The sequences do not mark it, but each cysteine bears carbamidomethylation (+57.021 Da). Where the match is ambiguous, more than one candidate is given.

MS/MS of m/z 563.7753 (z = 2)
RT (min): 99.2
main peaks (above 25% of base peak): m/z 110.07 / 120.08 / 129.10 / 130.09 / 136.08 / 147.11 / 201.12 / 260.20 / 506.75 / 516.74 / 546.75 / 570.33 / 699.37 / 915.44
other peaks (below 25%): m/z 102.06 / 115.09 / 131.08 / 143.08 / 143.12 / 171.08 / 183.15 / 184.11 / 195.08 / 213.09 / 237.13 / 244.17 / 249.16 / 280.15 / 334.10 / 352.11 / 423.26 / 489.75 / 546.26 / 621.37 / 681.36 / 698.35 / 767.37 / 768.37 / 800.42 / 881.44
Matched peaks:
| m/z | ion |
|---|---|
| 102.06 | imm E |
| 120.08 | imm F |
| 129.10 | y1-H2O |
| 130.09 | y1-NH3 |
| 136.08 | imm Y |
| 147.11 | y1 |
| 184.11 | a2 |
| 195.08 | b2-NH3 |
| 213.09 | PN(deam) internal |
| 260.20 | y2 |
| 423.26 | y3 |
| 506.75 | y8(2+) |
| 570.33 | y4 |
| 681.36 | y5-H2O |
| 699.37 | y5 |
| 800.42 | y6 |
| 915.44 | y7 |
Top hit: NPN(deam)TEFYLK
Estimated confidence: 0.99
Competing matches: none in contention
PTMs: deamidation on N3; Formula: C52H75N11O17; Precursor mass error: +1.6 ppm; Share of listed intensity explained: 66%; Bond coverage: 8 of 8; Observed mass: 1125.536 Da

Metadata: The sample was taken from Homo sapiens. Proteomic profiling of purified human hepatocytes and the HepG2 hepatoma cell line. Runs appear to include lysate (L) and trypsin-digest (T) preparations across several sample batches. Sample details: method: Q Exactive, LC-MS/MS. Cleaved with trypsin. Fragmentation by HCD.